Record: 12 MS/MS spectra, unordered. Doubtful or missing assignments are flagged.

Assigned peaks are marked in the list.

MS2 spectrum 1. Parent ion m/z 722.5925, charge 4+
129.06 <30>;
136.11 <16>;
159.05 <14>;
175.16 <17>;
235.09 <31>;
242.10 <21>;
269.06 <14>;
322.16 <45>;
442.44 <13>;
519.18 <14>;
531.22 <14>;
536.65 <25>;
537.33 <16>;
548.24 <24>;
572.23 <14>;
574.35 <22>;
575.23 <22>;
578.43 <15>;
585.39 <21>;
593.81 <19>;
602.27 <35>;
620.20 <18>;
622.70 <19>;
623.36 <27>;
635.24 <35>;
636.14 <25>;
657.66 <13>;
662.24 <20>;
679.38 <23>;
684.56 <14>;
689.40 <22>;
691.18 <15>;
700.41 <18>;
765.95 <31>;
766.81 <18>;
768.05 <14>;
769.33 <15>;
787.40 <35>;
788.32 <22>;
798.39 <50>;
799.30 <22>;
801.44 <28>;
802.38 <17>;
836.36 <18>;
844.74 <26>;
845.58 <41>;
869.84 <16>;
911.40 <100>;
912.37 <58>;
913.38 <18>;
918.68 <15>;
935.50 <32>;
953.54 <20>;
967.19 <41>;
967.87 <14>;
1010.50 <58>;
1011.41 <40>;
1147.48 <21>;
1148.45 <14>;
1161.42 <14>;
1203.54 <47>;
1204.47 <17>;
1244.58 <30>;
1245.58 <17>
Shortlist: none found

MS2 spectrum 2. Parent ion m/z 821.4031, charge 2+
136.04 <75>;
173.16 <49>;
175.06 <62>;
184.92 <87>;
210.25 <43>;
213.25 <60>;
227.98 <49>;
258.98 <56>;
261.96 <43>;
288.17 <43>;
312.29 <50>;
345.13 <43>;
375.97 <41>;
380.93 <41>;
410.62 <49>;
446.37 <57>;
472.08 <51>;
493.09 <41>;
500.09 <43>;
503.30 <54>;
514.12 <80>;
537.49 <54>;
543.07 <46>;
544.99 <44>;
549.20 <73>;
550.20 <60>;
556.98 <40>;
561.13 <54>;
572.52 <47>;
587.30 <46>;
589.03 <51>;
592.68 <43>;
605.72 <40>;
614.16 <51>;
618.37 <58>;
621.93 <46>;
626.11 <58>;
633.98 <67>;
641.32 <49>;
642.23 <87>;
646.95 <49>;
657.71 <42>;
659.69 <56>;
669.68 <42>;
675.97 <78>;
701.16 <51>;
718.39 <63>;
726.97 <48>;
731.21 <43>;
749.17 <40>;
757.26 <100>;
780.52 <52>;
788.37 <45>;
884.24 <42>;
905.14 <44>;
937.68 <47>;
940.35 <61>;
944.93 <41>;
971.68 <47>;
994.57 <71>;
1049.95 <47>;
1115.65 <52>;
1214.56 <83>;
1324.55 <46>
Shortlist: no peptide assigned

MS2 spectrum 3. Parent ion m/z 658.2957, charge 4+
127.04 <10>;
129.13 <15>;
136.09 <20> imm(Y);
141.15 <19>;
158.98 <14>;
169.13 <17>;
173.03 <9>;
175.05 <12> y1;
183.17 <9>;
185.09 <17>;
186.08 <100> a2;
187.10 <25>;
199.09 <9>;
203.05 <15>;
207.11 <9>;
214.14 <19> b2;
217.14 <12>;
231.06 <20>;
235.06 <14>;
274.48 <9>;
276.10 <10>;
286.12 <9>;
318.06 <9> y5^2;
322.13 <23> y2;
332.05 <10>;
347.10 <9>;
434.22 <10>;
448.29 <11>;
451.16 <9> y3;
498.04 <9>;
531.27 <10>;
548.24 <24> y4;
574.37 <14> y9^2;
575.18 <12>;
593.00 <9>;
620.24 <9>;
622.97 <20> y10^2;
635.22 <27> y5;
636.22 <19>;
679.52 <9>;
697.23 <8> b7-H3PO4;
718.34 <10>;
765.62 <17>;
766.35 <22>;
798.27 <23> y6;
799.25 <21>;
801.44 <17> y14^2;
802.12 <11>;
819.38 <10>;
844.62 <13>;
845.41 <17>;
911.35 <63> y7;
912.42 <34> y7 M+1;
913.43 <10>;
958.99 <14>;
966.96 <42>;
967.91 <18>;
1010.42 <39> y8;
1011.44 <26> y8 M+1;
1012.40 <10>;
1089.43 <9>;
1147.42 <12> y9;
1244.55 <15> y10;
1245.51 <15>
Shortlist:
  NVTES[Phospho]PSFSAGDNPHVLYSPEFR (confidence 0.75)
  NVT[Phospho]ESPSFSAGDNPHVLYSPEFR (confidence 0.10)
  NVTESPS[Phospho]FSAGDNPHVLYSPEFR (confidence 0.10)

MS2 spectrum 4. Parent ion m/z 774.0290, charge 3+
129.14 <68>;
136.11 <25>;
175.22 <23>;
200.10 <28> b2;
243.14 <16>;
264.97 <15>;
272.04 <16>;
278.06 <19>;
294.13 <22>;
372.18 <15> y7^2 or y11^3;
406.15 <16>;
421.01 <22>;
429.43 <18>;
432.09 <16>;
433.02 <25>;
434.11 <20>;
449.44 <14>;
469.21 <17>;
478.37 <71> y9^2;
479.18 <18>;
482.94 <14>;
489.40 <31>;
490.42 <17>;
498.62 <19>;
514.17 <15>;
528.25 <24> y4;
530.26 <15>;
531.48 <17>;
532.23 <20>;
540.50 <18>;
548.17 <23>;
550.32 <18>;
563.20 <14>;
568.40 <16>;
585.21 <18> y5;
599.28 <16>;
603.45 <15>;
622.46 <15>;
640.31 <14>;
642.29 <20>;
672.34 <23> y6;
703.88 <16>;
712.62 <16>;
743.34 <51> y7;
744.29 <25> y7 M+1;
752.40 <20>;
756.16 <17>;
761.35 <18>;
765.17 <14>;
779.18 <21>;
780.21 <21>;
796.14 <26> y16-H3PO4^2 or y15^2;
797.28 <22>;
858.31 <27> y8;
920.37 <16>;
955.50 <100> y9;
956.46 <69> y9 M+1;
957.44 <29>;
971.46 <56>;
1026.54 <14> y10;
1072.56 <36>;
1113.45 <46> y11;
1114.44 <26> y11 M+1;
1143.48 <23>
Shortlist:
  AKPS[Phospho]PAPS[Phospho]PTISAPDASGPQKR (confidence 0.75)
  AKPSPAPS[Phospho]PT[Phospho]ISAPDASGPQKR (confidence 0.10)
  AKPS[Phospho]PAPSPT[Phospho]ISAPDASGPQKR (confidence 0.10)

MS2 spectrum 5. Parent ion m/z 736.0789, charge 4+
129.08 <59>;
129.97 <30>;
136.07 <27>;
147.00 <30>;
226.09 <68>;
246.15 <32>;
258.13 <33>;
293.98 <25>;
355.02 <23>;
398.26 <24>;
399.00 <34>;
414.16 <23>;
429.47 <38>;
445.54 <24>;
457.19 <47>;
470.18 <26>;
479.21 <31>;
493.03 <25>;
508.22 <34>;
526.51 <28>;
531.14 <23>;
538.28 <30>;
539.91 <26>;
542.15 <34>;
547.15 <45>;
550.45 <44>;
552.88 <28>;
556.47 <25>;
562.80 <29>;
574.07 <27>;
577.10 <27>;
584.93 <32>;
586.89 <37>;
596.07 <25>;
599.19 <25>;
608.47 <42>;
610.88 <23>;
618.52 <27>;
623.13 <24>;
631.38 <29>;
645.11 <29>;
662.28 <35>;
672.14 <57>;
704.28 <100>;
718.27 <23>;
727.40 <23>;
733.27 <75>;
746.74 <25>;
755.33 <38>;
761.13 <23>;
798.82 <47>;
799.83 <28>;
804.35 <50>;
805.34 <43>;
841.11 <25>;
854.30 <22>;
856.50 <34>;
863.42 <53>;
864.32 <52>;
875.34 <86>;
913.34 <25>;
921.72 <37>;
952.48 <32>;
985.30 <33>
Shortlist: no confident match

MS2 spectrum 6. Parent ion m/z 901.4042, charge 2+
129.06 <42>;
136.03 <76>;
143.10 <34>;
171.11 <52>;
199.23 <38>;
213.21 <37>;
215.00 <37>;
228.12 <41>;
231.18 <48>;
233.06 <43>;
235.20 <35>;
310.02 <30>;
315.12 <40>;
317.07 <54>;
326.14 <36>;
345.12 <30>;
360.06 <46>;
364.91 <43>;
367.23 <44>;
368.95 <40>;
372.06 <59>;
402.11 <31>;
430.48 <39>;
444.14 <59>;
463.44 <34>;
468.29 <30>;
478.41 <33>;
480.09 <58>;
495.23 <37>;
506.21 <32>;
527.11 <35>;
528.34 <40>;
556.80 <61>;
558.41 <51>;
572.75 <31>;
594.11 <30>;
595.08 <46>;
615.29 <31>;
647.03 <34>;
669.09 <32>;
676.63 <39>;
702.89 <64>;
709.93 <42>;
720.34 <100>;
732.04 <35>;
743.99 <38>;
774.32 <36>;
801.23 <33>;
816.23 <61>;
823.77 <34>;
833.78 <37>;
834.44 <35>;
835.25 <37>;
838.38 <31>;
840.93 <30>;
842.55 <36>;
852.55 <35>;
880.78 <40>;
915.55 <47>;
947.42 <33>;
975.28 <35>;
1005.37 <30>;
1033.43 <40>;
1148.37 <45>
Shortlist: unidentified

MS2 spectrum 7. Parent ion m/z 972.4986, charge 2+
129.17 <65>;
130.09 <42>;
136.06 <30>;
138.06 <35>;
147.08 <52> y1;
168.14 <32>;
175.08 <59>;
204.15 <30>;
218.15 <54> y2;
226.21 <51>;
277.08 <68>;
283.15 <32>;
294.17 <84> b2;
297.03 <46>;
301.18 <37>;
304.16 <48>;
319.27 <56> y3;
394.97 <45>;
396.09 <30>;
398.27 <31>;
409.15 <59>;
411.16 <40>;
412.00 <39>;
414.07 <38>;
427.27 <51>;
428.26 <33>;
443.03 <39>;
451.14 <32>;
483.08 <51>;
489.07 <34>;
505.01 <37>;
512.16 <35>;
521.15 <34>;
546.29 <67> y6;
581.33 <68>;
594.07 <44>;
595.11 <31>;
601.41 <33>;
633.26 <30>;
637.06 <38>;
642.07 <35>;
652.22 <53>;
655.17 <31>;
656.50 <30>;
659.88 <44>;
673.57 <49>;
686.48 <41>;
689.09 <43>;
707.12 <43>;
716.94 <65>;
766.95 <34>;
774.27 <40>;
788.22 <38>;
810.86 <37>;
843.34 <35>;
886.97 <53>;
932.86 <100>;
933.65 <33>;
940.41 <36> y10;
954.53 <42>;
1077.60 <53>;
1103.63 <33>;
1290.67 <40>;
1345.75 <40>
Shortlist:
  HRPQVAVICGS[Phospho]GLGGLTAK (confidence 0.95)

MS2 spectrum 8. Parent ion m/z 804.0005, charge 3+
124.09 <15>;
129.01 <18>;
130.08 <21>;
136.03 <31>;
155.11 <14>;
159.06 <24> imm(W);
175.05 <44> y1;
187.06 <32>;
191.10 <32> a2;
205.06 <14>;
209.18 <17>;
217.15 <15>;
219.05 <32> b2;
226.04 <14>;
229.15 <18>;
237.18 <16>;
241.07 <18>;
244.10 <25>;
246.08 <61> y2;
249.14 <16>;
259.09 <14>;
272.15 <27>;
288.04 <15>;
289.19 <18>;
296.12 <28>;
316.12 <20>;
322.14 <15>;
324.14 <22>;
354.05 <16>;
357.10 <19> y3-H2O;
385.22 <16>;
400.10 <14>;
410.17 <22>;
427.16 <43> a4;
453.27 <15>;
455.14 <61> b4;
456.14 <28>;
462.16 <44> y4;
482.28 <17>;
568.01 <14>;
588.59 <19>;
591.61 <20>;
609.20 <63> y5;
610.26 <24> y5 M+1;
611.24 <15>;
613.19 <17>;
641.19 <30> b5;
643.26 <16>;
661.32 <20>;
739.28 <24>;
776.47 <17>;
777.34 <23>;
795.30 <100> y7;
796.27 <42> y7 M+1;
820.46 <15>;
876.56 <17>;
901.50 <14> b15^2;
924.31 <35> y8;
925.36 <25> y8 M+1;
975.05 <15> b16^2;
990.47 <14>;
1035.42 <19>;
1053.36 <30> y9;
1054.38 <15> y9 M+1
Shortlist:
  AFVHWY[Phospho]VGEGMEEGEFSEAR (confidence 0.99)

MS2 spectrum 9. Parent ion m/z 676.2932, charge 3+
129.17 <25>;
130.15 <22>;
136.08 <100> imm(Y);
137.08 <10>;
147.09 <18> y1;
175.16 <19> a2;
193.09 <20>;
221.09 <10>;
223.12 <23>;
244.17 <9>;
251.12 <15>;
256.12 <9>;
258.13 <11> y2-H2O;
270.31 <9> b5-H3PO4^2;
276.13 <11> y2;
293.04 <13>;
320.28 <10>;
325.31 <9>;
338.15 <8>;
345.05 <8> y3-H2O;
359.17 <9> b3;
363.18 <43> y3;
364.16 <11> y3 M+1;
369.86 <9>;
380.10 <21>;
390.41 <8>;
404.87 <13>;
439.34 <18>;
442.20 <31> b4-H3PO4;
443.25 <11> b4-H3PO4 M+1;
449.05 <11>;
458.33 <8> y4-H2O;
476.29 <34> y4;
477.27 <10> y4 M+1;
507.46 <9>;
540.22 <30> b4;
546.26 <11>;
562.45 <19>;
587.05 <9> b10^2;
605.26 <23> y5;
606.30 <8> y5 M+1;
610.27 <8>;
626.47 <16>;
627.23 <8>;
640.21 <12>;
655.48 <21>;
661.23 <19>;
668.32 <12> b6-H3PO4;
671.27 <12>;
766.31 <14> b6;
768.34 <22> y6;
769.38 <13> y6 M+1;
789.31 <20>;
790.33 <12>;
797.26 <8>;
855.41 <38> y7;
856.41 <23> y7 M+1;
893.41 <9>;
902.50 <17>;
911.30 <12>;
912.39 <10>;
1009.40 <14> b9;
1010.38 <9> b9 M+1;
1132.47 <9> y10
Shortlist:
  TTRT[Phospho]PEEGGYSYEISEK (confidence 0.90)
  TT[Phospho]RTPEEGGYSYEISEK (confidence 0.05)

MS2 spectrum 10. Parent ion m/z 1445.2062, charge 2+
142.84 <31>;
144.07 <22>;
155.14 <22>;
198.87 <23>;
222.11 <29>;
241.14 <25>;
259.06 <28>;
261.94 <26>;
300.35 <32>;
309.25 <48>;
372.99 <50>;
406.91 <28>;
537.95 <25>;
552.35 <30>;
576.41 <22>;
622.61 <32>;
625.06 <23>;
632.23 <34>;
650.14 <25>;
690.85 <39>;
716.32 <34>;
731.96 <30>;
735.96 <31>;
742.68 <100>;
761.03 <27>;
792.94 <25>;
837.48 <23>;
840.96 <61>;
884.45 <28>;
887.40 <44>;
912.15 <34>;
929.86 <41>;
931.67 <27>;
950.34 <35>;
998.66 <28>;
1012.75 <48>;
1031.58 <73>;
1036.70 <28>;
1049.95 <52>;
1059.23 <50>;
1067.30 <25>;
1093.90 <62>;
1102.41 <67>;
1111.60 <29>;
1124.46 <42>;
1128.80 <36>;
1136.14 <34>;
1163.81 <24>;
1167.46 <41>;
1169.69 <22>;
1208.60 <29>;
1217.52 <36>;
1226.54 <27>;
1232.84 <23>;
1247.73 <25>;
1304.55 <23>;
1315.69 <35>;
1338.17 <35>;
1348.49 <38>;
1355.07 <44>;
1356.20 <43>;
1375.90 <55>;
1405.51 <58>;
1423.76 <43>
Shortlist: no peptide assigned

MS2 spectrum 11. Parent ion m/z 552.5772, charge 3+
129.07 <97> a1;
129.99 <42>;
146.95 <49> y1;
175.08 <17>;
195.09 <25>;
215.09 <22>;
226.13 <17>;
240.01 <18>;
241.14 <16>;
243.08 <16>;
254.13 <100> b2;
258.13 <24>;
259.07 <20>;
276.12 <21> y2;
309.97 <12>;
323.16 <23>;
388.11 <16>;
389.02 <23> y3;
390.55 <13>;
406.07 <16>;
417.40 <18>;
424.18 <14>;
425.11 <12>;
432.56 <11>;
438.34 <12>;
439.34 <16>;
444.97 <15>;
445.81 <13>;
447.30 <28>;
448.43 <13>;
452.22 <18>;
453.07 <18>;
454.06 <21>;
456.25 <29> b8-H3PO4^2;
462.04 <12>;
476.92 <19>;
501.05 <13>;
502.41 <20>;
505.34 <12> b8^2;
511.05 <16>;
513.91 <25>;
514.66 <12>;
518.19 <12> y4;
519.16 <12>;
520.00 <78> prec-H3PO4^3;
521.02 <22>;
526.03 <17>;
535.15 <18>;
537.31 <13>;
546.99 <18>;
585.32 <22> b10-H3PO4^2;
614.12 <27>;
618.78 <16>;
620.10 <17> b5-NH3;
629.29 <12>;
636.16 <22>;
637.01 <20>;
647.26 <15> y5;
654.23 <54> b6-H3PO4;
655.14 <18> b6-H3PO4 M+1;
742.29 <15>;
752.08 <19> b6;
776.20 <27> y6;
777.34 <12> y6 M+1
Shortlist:
  RPS[Phospho]ESDKEEELEK (confidence 0.85)
  RPSES[Phospho]DKEEELEK (confidence 0.10)

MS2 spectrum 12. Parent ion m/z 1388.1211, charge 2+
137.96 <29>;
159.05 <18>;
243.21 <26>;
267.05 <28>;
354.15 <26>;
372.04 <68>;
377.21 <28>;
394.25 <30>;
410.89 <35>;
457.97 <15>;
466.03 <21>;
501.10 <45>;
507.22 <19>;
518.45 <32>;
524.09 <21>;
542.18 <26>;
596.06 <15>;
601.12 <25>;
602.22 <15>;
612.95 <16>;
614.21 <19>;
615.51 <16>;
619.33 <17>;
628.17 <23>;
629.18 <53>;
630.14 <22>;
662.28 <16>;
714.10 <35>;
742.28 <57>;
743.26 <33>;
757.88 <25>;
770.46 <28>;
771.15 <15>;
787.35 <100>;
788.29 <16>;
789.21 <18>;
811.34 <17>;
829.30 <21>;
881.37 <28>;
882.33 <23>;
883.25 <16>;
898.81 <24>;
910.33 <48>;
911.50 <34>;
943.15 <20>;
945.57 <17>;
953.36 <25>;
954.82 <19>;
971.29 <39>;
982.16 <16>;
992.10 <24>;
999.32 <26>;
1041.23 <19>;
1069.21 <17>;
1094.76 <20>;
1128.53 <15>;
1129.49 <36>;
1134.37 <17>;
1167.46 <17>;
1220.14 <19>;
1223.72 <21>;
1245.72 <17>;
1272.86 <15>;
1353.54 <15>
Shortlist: no confident match

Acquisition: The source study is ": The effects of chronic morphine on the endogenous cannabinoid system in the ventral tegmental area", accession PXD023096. Taxon: Rattus norvegicus. For these measurements the instrument was Orbitrap Fusion Lumos. Fragment tolerance: 0.5 m/z.